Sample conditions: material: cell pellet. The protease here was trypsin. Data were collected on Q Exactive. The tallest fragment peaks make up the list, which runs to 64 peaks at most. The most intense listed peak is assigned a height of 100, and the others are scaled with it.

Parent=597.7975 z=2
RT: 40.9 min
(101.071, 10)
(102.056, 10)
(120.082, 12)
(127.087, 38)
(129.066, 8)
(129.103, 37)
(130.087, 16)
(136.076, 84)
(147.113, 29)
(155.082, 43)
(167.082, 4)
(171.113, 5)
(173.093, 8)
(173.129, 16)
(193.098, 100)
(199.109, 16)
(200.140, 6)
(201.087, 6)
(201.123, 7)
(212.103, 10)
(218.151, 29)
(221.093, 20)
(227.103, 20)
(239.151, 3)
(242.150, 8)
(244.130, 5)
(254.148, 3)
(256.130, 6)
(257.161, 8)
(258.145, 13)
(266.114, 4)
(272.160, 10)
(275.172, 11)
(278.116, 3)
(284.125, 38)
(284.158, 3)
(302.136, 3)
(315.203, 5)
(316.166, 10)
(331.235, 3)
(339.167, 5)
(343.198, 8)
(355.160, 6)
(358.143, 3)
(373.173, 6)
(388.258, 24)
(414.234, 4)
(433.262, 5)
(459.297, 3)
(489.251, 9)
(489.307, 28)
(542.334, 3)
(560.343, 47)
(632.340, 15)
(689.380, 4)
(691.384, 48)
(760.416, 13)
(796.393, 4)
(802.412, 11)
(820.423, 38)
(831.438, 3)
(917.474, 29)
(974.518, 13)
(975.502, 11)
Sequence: GYGPEMATGLAK (prob. 99%)
Molecular formula: C52H83N13O17S; Calculated monoisotopic mass: 1193.5751 Da; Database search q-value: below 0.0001
Fragment matches:
(101.071, 10) ?
(102.056, 10) E immonium
(120.082, 12) ?
(127.087, 38) internal GP-CO
(129.066, 8) ?
(129.103, 37) y1-H2O
(130.087, 16) y1-NH3
(136.076, 84) Y immonium
(147.113, 29) y1
(155.082, 43) internal GP
(167.082, 4) ?
(171.113, 5) internal GL
(173.093, 8) internal AT
(173.129, 16) ?
(193.098, 100) a2
(199.109, 16) internal PE-CO
(200.140, 6) y2-H2O
(201.087, 6) ?
(201.123, 7) y2-NH3
(212.103, 10) ?
(218.151, 29) y2
(221.093, 20) b2
(227.103, 20) internal PE
(239.151, 3) ?
(242.150, 8) internal GLA
(244.130, 5) ?
(254.148, 3) ?
(256.130, 6) ?
(257.161, 8) ?
(258.145, 13) ?
(266.114, 4) internal GPE-H2O
(272.160, 10) y6-NH3^2
(275.172, 11) ?
(278.116, 3) b3
(284.125, 38) internal GPE
(284.158, 3) ?
(302.136, 3) ?
(315.203, 5) ?
(316.166, 10) ?
(331.235, 3) y3
(339.167, 5) ?
(343.198, 8) internal ATGL
(355.160, 6) ?
(358.143, 3) internal PEM
(373.173, 6) ?
(388.258, 24) y4
(414.234, 4) ?
(433.262, 5) ?
(459.297, 3) ?
(489.251, 9) ?
(489.307, 28) y5
(542.334, 3) y6-H2O
(560.343, 47) y6
(632.340, 15) ?
(689.380, 4) ?
(691.384, 48) y7
(760.416, 13) ?
(796.393, 4) ?
(802.412, 11) y8-H2O
(820.423, 38) y8
(831.438, 3) ?
(917.474, 29) y9
(974.518, 13) ?
(975.502, 11) ?
Further peaks fit a co-eluting peptide: KSTPFAAQTVAETAIQK, charge 3, m/z 597.66; its peaks: 275.17 y2, 414.23 b4, 459.30 y4, 632.34 b6, 831.44 b8